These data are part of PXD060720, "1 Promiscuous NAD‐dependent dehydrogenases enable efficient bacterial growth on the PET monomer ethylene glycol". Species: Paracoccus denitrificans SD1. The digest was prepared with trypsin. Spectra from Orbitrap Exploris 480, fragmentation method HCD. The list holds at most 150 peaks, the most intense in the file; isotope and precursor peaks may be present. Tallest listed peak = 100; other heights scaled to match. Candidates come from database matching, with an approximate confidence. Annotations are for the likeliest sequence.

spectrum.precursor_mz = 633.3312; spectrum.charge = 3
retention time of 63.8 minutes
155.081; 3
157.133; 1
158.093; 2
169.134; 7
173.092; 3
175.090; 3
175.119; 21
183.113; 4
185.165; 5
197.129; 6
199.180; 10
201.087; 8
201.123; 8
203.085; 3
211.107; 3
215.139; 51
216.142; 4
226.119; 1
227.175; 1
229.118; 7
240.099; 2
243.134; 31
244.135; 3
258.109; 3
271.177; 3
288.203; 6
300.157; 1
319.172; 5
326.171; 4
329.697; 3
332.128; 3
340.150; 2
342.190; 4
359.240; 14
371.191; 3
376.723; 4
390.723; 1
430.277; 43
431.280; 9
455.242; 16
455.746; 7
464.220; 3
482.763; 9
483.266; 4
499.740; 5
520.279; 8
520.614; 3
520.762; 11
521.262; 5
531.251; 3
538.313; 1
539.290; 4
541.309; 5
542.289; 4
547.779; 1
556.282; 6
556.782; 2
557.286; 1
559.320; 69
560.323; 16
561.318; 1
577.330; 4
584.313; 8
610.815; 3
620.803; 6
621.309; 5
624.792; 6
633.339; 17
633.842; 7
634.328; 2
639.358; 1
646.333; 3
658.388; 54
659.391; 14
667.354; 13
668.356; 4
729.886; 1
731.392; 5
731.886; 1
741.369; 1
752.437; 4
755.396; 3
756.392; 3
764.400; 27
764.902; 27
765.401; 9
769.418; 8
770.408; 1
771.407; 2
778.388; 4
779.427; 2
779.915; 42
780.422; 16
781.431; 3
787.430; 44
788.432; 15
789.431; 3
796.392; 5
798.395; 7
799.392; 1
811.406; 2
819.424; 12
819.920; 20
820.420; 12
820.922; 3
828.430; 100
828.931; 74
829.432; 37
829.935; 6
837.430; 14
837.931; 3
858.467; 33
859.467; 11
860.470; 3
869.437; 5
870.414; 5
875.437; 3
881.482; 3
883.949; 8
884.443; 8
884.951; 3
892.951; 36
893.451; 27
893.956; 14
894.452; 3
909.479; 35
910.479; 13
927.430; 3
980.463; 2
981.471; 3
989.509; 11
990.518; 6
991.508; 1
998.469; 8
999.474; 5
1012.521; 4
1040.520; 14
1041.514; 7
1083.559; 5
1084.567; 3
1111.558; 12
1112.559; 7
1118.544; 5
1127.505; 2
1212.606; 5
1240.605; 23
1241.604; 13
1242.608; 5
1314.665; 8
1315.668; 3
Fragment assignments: 175.119 y1 +R; 288.203 y2 +L; 359.240 y3 +A; 430.277 y4 +A; 559.320 y5 +E; 658.388 y6 +V; 329.697 y6(2+); 787.430 y7 +E; 858.467 y8 +A; 989.509 y9 +M; 1118.544 y10 +E; 1314.665 y12 +PV; 764.400 y14(2+) +GR; 828.430 y15(2+) +Q; 892.951 y16(2+) +E; 243.134 b2 +LE; 371.191 b3 +Q; 584.313 b5 +GR; 390.723 b7(2+) +PV; 909.479 b8 +E; 455.242 b8(2+); 1040.520 b9 +M; 520.762 b9(2+); 1111.558 b10 +A; 556.282 b10(2+); 1240.605 b11 +E; 620.803 b11(2+); 158.093 y1-17; 271.177 y2-17; 541.309 y5-18; 542.289 y5-17; 769.418 y7-18; 770.408 y7-17; 755.396 y14-18(2+); 819.424 y15-18(2+); 819.920 y15-17(2+); 883.949 y16-18(2+); 215.139 a2; 881.482 a8; 1012.521 a9; 1083.559 a10; 1212.606 a11; 169.134 PV-28 internal; 173.092 AE-28 internal; 175.090 MA-28 internal; 197.129 PV internal; 201.087 AE internal; 201.123 VE-28 internal; 203.085 MA internal; 211.107 VE-18 internal; 229.118 VE internal; 240.099 EQ-18 internal; 258.109 EQ internal; 300.157 AEV internal; 326.171 PVE internal; 332.128 EMA internal; 342.190 QGR internal; 216.142 a2 isotope; 244.135 b2 isotope; 431.280 y4 isotope; 455.746 b8(2+) isotope; 521.262 b9(2+) isotope; 556.782 b10(2+) isotope; 557.286 b10(2+) 2nd isotope; 560.323 y5 isotope; 621.309 b11(2+) isotope; 659.391 y6 isotope; 764.902 y14(2+) isotope; 765.401 y14(2+) 2nd isotope; 788.432 y7 isotope; 789.431 y7 2nd isotope; 820.420 y15-17(2+) isotope; 820.922 y15-17(2+) 2nd isotope; 828.931 y15(2+) isotope; 829.432 y15(2+) 2nd isotope; 829.935 y15(2+) 3rd isotope; 859.467 y8 isotope; 860.470 y8 2nd isotope; 884.443 y16-18(2+) isotope; 884.951 y16-18(2+) 2nd isotope; 893.451 y16(2+) isotope; 893.956 y16(2+) 2nd isotope; 894.452 y16(2+) 3rd isotope; 910.479 b8 isotope; 990.518 y9 isotope; 1084.567 a10 isotope; 1112.559 b10 isotope; 1241.604 b11 isotope; 1242.608 b11 2nd isotope; 1315.668 y12 isotope
Peptide call: LEQGRPVEMAEVEAALR
ID confidence: almost certain, 99%
Modifications: none
Precursor error: -0.5 ppm
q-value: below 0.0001
Protein match: PhoH-like protein (Pden_3692, A1B8B5)
Observed mass: 1896.972 Da